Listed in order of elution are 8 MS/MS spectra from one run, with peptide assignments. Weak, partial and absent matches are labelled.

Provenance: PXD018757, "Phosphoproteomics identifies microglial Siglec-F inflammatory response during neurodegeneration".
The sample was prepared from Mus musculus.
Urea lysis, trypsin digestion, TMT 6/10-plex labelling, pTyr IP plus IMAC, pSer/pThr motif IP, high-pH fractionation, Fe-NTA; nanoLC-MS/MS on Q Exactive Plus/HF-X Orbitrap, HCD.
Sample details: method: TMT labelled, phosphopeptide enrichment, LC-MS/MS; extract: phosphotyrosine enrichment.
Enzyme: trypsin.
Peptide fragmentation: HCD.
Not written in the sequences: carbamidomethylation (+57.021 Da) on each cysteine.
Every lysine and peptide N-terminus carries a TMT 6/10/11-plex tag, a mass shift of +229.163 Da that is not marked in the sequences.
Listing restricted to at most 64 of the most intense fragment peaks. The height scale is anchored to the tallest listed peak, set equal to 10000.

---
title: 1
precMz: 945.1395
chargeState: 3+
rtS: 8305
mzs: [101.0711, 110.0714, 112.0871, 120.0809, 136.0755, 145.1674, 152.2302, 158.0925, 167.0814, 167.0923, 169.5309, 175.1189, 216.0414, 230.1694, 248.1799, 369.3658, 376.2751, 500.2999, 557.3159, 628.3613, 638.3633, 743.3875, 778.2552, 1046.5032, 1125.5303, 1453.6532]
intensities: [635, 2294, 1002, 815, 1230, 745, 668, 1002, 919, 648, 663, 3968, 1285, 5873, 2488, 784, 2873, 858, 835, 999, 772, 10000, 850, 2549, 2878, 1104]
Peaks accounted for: R-NH3 immonium at 112.0871, Y immonium at 136.0755, y1-NH3 at 158.0925, y1 at 175.1189, Y(ph) immonium at 216.0414, cleaved tag at 230.1694, b4 at 500.2999, b6 at 628.3613, internal-PAEALR at 638.3633, b7 at 743.3875, y9 at 1125.5303, y12 at 1453.6532
Peptide: GGGVGADPAEALRPACPPDY[+79.9663]TLALR, probability 85%
Calculated mass: 2832.3833 Da
Precursor error: +4.7 ppm
Bond coverage: 6 of 24
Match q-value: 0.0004
Protein match: Neuroligin-2 (Nlgn2, Q69ZK9)
Protein's organism: Mus musculus
Observed mass: 2832.397 Da

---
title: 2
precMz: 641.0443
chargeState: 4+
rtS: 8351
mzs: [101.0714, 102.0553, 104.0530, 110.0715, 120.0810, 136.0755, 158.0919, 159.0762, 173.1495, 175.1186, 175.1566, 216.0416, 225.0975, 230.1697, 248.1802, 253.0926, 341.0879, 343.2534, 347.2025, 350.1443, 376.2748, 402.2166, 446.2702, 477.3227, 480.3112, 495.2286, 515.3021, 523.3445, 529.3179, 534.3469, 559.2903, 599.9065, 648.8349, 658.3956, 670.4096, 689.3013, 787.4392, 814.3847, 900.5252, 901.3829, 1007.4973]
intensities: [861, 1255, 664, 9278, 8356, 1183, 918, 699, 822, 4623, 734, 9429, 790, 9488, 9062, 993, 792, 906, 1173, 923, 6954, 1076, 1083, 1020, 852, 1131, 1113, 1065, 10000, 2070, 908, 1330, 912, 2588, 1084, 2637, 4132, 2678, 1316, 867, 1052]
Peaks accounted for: E immonium at 102.0553, H immonium at 110.0715, F immonium at 120.0810, Y immonium at 136.0755, y1-NH3 at 158.0919, y1 at 175.1186, Y(ph) immonium at 216.0416, cleaved tag at 230.1697, b1 at 343.2534, y3 at 347.2025, y4 at 446.2702, b3 at 529.3179, y5 at 689.3013, y7-H3PO4 at 901.3829, b7 at 1007.4973
Peptide: IADPEHDHTGFLT[+79.9663]EY[+79.9663]VATR, probability 70%; or IADPEHDHT[+79.9663]GFLTEY[+79.9663]VATR, probability 20%
The doubt is over which residue is modified.
Protein match: Mitogen-activated protein kinase 3 (Mapk3, Q63844)
Protein's organism: Mus musculus
Observed mass: 2560.148 Da

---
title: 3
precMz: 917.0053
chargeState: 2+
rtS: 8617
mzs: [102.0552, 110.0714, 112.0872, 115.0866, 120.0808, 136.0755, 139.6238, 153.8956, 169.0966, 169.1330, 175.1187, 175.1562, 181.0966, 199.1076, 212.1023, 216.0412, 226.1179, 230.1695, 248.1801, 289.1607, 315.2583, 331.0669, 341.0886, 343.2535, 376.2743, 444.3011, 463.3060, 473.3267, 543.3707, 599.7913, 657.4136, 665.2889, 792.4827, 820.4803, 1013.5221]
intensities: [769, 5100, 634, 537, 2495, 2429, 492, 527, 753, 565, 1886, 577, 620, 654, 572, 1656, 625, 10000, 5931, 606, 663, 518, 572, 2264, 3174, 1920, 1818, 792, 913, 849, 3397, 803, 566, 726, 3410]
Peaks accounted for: Y immonium at 136.0755, Y(ph) immonium at 216.0412, cleaved tag at 230.1695, a1 at 315.2583, b1 at 343.2535, y1 at 376.2743, b2 at 444.3011, y2 at 463.3060, b3 at 543.3707, b4 at 657.4136, a5 at 792.4827, b5 at 820.4803, y6 at 1013.5221
Peptide: ITVNYPPY[+79.9663]ISK, probability 98%
Calculated mass: 1831.9891 Da
Precursor error: +3.8 ppm
Bond coverage: 7 of 10
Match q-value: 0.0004
Protein match: Opioid binding protein/cell adhesion molecule-like (Opcml, G5E8G3)
Protein's organism: Mus musculus
Observed mass: 1831.996 Da

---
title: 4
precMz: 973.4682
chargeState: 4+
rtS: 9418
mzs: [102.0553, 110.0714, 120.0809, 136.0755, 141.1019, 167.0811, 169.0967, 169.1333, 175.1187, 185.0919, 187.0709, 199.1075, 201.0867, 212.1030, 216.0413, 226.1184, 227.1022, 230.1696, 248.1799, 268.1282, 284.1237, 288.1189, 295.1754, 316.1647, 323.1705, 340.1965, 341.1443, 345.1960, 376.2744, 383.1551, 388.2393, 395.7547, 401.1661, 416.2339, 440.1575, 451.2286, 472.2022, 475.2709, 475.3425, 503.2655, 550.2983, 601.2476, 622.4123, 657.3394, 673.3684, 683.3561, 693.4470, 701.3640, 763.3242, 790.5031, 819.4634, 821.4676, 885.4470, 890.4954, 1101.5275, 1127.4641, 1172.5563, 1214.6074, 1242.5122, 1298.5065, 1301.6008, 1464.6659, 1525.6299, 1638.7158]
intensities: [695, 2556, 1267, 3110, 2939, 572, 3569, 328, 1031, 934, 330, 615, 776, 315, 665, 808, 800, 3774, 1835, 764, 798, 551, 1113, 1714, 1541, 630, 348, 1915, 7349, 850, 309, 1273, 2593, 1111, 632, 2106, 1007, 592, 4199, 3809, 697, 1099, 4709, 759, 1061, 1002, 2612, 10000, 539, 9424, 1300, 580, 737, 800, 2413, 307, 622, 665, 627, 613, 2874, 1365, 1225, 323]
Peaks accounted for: E immonium at 102.0553, F immonium at 120.0809, Y immonium at 136.0755, internal-PA-CO at 141.1019, internal-SP-H2O at 167.0811, internal-PA at 169.0967, internal-SP at 185.0919, internal-DA at 187.0709, internal-PT at 199.1075, internal-AE at 201.0867, Y(ph) immonium at 216.0413, cleaved tag at 230.1696, internal-TDA at 288.1189, internal-PAF at 316.1647, b1 at 345.1960, y1 at 376.2744, a2 at 388.2393, y5 2+ at 395.7547, internal-PSTD at 401.1661, b2 at 416.2339, internal-PSTDA at 472.2022, a3 at 475.2709, y2 at 475.3425, b3 at 503.2655, internal-PSTDAE at 601.2476, y3 at 622.4123, a5 at 673.3684, b5-H2O at 683.3561, y4 at 693.4470, b5 at 701.3640, y5 at 790.5031, b7 at 885.4470, b9 at 1101.5275, b10 at 1172.5563, b11 at 1301.6008, b12 at 1464.6659
Peptide: DASPTPSTDAEYPANGSGADRIY[+79.9663]DLNIPAFVK, probability 60%; or DASPTPSTDAEYPANGS[+79.9663]GADRIYDLNIPAFVK, probability 25%
The doubt is over which residue is modified.
Protein match: Cytoplasmic protein NCK2 (Nck2, O55033)
Protein's organism: Mus musculus
Observed mass: 3889.844 Da

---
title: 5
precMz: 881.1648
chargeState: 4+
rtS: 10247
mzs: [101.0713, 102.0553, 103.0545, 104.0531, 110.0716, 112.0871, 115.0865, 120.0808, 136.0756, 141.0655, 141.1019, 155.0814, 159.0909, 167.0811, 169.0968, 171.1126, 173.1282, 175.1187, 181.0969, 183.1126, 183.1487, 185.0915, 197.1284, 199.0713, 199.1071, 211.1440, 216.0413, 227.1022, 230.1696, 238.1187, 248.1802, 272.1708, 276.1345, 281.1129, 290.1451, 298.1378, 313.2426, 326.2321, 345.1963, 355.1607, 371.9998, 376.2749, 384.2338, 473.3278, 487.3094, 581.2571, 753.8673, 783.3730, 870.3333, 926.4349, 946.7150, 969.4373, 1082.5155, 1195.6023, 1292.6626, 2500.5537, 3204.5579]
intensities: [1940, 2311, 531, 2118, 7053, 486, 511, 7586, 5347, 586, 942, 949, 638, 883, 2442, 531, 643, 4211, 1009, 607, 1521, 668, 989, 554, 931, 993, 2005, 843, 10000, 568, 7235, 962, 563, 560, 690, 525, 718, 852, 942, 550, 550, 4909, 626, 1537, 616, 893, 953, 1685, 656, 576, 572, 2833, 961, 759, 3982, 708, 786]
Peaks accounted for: Q immonium at 101.0713, E immonium at 102.0553, M immonium at 104.0531, H immonium at 110.0716, R-NH3 immonium at 112.0871, F immonium at 120.0808, Y immonium at 136.0756, internal-IG at 171.1126, y1 at 175.1187, internal-PL-CO at 183.1487, internal-PL at 211.1440, Y(ph) immonium at 216.0413, cleaved tag at 230.1696, y2 at 290.1451, b1 at 345.1963, b8 2+ at 753.8673, y6 at 783.3730, b11 2+ at 926.4349, y8 at 969.4373, y9 at 1082.5155, y10 at 1195.6023, y11 at 1292.6626
Peptide: DGKDY[+79.9663]IFEVMDCSMPLIGEHQVEDR, probability 90%
Calculated mass: 3520.6120 Da
Precursor error: +5.1 ppm
Bond coverage: 10 of 24
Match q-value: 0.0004
Protein match: Synapsin-2 (Syn2, Q64332)
Protein's organism: Mus musculus
Observed mass: 3520.630 Da

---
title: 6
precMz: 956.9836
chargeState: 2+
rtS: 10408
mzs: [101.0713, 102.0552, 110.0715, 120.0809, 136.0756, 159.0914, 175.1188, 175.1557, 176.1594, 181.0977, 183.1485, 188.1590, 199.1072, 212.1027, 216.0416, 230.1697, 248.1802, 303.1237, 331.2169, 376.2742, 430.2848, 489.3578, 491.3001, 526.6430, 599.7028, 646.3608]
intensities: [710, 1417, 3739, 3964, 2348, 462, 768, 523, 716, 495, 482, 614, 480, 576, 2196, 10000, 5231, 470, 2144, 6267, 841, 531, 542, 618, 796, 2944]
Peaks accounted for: F immonium at 120.0809, Y immonium at 136.0756, Y(ph) immonium at 216.0416, cleaved tag at 230.1697, b1 at 331.2169, y1 at 376.2742, b2 at 430.2848, y2 at 491.3001, b4 at 646.3608
Peptide: TVTDFCY[+79.9663]LLDK, probability 98%
Calculated mass: 1911.9459 Da
Precursor error: +3.5 ppm
Bond coverage: 5 of 10
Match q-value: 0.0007
Protein match: Protein SCAI (Scai, Q8C8N2)
Protein's organism: Mus musculus
Observed mass: 1911.953 Da

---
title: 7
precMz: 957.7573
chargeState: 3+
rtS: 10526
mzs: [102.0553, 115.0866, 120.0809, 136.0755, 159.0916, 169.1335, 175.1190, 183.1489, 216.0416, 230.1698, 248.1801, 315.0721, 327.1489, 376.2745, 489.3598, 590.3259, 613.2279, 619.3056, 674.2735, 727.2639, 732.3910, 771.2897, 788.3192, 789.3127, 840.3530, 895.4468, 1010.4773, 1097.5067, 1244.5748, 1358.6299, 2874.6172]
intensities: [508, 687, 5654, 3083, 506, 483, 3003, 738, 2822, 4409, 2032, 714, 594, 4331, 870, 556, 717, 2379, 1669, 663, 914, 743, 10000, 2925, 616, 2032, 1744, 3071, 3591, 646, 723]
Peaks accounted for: E immonium at 102.0553, F immonium at 120.0809, Y immonium at 136.0755, y1 at 175.1190, Y(ph) immonium at 216.0416, cleaved tag at 230.1698, internal-PPCEE at 613.2279, y5 at 619.3056, b3 at 674.2735, y6 at 732.3910, b4-NH3 at 771.2897, b4 at 788.3192, y7 at 895.4468, y8 at 1010.4773, y9 at 1097.5067, y10 at 1244.5748
Peptide: SY[+79.9663]NNPPCEENLFSDYISEVER, probability 90%
Calculated mass: 2870.2309 Da
Precursor error: +6.7 ppm
Bond coverage: 9 of 20
Protein match: Glutamate receptor ionotropic, NMDA 2B (Grin2b, Q01097)
Protein's organism: Mus musculus
Observed mass: 2870.250 Da

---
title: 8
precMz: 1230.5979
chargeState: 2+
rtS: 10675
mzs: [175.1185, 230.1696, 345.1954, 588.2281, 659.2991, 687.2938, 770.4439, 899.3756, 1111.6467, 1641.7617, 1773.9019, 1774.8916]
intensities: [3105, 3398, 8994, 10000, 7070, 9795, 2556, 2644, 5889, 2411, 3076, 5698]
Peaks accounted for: y1 at 175.1185, cleaved tag at 230.1696, b1 at 345.1954, b2 at 588.2281, a3 at 659.2991, b3 at 687.2938, y7 at 770.4439, b5 at 899.3756, y10 at 1111.6467, y16 at 1773.9019, y16 M+1 at 1774.8916
Peptide: DY[+79.9663]VPDTYADVIEALSNPIR, probability 90%
Calculated mass: 2459.1824 Da
Precursor error: -0.5 ppm
Bond coverage: 7 of 18
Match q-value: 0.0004
Observed mass: 2459.181 Da